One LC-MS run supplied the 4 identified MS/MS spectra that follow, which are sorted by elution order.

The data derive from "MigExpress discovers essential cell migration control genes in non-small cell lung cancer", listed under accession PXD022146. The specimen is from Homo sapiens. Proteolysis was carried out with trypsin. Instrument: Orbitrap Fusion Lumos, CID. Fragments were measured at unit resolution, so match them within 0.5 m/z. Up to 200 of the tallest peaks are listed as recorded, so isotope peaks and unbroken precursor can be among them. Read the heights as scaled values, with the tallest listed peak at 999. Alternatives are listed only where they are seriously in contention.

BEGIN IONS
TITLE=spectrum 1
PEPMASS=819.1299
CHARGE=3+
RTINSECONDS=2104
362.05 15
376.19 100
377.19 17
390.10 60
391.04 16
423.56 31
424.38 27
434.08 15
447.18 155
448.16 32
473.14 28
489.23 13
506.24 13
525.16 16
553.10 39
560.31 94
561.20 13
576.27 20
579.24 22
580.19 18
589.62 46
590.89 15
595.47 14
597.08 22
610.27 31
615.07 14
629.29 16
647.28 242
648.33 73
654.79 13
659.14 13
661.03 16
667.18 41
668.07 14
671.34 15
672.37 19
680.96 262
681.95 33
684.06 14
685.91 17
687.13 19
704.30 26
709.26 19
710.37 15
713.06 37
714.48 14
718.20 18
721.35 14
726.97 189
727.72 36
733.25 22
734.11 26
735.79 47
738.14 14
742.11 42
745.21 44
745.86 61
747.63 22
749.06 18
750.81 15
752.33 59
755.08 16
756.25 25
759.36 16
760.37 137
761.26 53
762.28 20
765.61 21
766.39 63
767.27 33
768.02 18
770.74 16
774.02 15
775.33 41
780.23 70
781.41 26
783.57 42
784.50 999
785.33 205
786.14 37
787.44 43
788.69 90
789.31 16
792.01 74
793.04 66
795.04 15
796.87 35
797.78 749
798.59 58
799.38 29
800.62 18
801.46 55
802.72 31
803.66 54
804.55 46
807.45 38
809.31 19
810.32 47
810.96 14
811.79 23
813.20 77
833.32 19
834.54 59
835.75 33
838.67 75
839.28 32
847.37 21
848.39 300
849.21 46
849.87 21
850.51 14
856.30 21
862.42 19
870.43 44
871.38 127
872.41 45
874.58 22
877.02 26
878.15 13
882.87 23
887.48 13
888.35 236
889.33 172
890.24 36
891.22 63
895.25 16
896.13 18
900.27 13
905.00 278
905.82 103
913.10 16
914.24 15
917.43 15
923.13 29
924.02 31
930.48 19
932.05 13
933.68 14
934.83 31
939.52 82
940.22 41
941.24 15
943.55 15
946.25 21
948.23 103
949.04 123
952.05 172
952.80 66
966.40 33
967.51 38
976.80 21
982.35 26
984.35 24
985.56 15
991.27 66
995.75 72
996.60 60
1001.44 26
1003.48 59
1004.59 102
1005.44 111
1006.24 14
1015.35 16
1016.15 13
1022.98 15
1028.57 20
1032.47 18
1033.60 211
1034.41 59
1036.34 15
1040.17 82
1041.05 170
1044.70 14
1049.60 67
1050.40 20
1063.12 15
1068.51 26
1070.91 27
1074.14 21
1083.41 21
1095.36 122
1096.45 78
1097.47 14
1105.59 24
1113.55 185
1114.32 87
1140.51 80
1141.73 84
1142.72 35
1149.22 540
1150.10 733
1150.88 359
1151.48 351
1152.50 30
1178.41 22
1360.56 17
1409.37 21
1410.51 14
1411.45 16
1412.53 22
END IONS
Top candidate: [TMT6plex]-C[Carbamidomethyl]YGGLWEK[TMT6plex]DQLSIAK[TMT6plex] - secure, 99%
Molecular formula: C103[13C]12H182N23[15N]3O30S | Mass error: +5.3 ppm
Matched peaks: 376.19 y1, 447.18 y2, 560.31 y3, 647.28 y4, 760.37 y5, 888.35 y6, 1003.48 y7, 680.96 y8^2, 952.05 y13^2, 1033.60 y14^2, 390.10 b1, 553.10 b2, 667.18 b4, 780.23 b5, 966.40 b6, 1095.36 b7, 726.97 b8^2, 784.50 b9^2, 848.39 b10^2, 905.00 b11^2, 1005.44 b13^2, 1041.05 b14^2, 870.43 y6-H2O, 871.38 y6-NH3, 939.52 b12-H2O^2, 948.23 b12^2 or b6-H2O, 377.19 y1 M+1, 391.04 b1 M+1, 448.16 y2 M+1, 561.20 y3 M+1, 648.33 y4 M+1, 668.07 b4 M+1, 761.26 y5 M+1, 781.41 b5 M+1, 872.41 y6-NH3 M+1, 889.33 y6 M+1, 1096.45 b7 M+1

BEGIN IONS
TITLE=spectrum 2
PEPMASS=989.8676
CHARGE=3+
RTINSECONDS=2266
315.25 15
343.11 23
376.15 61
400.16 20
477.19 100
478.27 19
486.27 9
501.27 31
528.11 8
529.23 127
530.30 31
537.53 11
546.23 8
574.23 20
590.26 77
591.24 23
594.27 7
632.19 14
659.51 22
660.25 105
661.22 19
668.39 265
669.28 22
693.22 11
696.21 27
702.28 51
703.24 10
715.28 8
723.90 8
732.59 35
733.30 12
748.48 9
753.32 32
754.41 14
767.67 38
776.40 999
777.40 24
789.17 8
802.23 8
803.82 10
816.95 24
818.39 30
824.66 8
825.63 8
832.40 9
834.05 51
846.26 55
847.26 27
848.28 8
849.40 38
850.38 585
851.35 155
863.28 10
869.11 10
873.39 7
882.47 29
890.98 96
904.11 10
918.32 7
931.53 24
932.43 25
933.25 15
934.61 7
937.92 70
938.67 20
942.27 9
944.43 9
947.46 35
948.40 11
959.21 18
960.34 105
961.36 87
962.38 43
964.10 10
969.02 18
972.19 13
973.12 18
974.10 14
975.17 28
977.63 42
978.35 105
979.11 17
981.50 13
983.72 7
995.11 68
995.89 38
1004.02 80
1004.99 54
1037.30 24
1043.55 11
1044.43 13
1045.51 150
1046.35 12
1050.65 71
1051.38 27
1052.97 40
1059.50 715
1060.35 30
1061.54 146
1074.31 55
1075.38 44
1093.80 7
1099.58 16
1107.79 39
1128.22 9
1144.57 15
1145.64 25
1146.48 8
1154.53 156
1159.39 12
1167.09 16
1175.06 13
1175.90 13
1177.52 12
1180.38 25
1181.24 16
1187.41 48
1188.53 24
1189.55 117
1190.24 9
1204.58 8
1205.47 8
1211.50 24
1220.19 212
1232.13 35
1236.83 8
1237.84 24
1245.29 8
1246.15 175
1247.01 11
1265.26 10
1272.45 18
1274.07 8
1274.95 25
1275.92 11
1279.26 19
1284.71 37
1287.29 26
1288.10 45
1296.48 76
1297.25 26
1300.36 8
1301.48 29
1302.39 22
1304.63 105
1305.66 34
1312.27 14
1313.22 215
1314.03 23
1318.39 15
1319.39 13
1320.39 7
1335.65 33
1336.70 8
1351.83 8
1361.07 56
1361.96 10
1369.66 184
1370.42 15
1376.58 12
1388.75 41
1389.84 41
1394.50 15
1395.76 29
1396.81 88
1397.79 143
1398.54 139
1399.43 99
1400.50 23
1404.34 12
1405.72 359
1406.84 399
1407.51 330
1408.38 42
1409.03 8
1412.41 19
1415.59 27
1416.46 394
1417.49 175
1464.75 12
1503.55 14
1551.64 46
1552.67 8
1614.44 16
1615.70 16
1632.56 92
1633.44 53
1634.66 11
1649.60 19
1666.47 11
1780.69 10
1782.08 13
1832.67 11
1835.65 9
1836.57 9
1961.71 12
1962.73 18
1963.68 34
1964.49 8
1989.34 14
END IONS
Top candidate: [TMT6plex]-LGEMWNNLNDSEK[TMT6plex]QPYITK[TMT6plex] - secure, 99%
Molecular formula: C124[13C]12H214N29[15N]3O39S | Mass error: +1.0 ppm
Matched peaks: 376.15 y1, 477.19 y2, 590.26 y3, 753.32 y4, 850.38 y5, 978.35 y6, 1335.65 y7, 668.39 y7^2, 776.40 y9^2, 834.05 y10^2, 890.98 y11^2, 947.46 y12^2, 1061.54 y14^2, 1154.53 y15^2, 1220.19 y16^2, 1284.71 y17^2, 1313.22 y18^2, 343.11 b1, 400.16 b2, 529.23 b3, 660.25 b4, 846.26 b5, 960.34 b6, 1074.31 b7, 1187.41 b8, 1301.48 b9, 1416.46 b10, 1632.56 b12, 816.95 b12^2, 1059.50 b14^2, 1189.55 b16^2, 1246.15 b17^2, 1296.48 b18^2, 1398.54 b10-H2O, 501.27 a3, 1304.63 y18-NH3^2 or y18-H2O^2, 478.27 y2 M+1, 530.30 b3 M+1, 591.24 y3 M+1, 661.22 b4 M+1, 754.41 y4 M+1, 847.26 b5 M+1, 851.35 y5 M+1, 1075.38 b7 M+1, 1188.53 b8 M+1, 1302.39 b9 M+1, 1336.70 y7 M+1, 1399.43 b10-H2O M+1, 1417.49 b10 M+1, 1633.44 b12 M+1

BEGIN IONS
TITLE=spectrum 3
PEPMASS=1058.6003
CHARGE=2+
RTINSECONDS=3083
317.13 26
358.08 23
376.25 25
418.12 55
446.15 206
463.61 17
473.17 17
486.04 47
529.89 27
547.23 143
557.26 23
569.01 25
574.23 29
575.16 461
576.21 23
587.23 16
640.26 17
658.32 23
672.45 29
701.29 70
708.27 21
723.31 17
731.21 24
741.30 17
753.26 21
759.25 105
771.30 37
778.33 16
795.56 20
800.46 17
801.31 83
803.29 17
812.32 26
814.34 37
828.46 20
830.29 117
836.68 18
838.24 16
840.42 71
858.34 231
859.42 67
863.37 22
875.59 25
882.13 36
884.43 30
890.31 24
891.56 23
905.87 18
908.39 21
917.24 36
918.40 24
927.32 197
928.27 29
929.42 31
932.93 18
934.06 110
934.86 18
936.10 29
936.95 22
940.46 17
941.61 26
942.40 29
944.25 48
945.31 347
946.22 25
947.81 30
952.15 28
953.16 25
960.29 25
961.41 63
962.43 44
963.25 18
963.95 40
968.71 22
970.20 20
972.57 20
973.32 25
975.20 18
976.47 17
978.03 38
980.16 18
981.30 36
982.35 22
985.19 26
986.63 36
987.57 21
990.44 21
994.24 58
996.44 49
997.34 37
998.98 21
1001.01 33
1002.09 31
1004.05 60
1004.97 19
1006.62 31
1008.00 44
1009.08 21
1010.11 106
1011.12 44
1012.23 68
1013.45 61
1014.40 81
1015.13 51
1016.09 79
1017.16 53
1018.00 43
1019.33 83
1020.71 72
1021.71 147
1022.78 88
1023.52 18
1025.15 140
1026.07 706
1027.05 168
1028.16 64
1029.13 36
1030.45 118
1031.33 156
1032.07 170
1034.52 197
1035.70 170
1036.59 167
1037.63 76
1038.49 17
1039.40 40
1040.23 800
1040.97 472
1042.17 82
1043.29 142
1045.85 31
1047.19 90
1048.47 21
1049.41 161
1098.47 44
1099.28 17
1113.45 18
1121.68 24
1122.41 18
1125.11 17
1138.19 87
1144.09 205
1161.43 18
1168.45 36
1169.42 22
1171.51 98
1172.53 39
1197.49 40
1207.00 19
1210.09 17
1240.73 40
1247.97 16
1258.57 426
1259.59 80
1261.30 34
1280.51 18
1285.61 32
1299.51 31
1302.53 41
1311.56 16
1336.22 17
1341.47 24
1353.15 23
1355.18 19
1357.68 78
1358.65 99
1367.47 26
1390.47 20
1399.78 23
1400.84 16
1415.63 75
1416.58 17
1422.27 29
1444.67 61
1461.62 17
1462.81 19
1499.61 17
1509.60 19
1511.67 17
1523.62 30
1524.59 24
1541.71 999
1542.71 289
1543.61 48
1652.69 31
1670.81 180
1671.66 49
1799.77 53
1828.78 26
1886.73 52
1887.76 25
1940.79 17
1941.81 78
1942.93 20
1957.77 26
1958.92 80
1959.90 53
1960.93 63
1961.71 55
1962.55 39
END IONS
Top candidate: [TMT6plex]-SEEPSVSIPFLQTALLR - secure, 99%
Molecular formula: C93[13C]4H159N22[15N]O29 | Mass error: +3.9 ppm
Matched peaks: 701.29 y6, 814.34 y7, 961.41 y8, 1171.51 y10, 1258.57 y11, 1357.68 y12, 1444.67 y13, 1541.71 y14, 1670.81 y15, 317.13 b1, 446.15 b2, 575.16 b3, 759.25 b5, 858.34 b6, 945.31 b7, 1302.53 b10, 1415.63 b11, 1828.78 b15, 927.32 b7-H2O, 418.12 a2, 547.23 a3, 731.21 a5, 830.29 a6, 1030.45 a8, 1049.41 precursor-H2O^2, 576.21 b3 M+1, 859.42 b6 M+1, 928.27 b7-H2O M+1, 946.22 b7 M+1, 962.43 y8 M+1, 1172.53 y10 M+1, 1259.59 y11 M+1, 1416.58 b11 M+1, 1542.71 y14 M+1, 1671.66 y15 M+1

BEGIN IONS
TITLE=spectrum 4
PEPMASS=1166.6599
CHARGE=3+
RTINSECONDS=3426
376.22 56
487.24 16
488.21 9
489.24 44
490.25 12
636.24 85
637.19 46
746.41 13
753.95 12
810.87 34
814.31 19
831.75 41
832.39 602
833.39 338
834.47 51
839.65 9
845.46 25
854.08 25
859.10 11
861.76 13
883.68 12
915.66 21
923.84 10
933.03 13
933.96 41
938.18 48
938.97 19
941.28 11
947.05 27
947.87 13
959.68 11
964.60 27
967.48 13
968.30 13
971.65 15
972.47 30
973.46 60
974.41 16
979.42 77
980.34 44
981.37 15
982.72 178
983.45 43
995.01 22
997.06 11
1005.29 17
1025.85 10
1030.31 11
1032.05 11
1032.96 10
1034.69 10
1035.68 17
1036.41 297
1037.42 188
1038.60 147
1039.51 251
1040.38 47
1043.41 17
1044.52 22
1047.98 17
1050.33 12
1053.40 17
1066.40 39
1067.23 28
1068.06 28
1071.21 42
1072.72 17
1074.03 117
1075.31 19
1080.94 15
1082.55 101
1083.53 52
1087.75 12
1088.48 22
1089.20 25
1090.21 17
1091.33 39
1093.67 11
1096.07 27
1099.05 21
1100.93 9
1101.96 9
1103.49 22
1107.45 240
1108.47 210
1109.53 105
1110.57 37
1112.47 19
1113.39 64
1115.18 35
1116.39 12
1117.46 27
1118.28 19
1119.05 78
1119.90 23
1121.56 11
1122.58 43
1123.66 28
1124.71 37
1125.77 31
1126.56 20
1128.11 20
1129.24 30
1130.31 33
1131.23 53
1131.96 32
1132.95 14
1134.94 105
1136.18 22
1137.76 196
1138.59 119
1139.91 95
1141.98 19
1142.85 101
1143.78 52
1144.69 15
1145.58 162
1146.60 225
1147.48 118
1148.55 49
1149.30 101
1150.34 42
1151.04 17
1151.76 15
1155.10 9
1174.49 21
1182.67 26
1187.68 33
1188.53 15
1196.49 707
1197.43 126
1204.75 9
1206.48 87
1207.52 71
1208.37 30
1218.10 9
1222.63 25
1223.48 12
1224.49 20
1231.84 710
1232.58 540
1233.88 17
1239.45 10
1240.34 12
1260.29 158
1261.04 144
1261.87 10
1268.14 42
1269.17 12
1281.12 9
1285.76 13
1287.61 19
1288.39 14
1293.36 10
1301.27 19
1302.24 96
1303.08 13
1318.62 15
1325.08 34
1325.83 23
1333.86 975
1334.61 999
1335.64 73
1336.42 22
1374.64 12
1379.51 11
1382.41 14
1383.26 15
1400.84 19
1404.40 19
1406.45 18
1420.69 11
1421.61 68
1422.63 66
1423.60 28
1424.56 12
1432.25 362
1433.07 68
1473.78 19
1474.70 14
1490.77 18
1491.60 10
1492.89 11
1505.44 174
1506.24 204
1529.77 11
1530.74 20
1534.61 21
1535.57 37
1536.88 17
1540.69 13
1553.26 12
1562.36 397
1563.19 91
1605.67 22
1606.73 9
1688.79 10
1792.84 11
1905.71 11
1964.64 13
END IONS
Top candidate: [TMT6plex]-QEPFHVVTPLLESWALSQVAGM[Oxidation]PVFLK[TMT6plex] - probable, 90%
Molecular formula: C159[13C]8H259N35[15N]2O42S | Mass error: +10.9 ppm
Matched peaks: 376.22 y1, 489.24 y2, 636.24 y3, 832.39 y5, 979.42 y6, 1036.41 y7, 1107.45 y8, 1206.48 y9, 1334.61 y10, 1421.61 y11, 1534.61 y12, 1605.67 y13, 1117.46 y18^2, 1506.24 y25^2, 1066.40 b7, 854.08 b13^2, 947.05 b14^2, 982.72 b15^2, 1039.51 b16^2, 1082.55 b17^2, 1146.60 b18^2, 1196.49 b19^2, 1231.84 b20^2, 1260.29 b21^2, 1333.86 b22^2, 1432.25 b24^2, 1505.44 b25^2, 1137.76 b18-H2O^2, 1074.03 b17-NH3^2 or b17-H2O^2, 490.25 y2 M+1, 637.19 y3 M+1, 833.39 y5 M+1, 980.34 y6 M+1, 1037.42 y7 M+1, 1067.23 b7 M+1, 1108.47 y8 M+1, 1207.52 y9 M+1, 1335.64 y10 M+1, 1422.63 y11 M+1, 1606.73 y13 M+1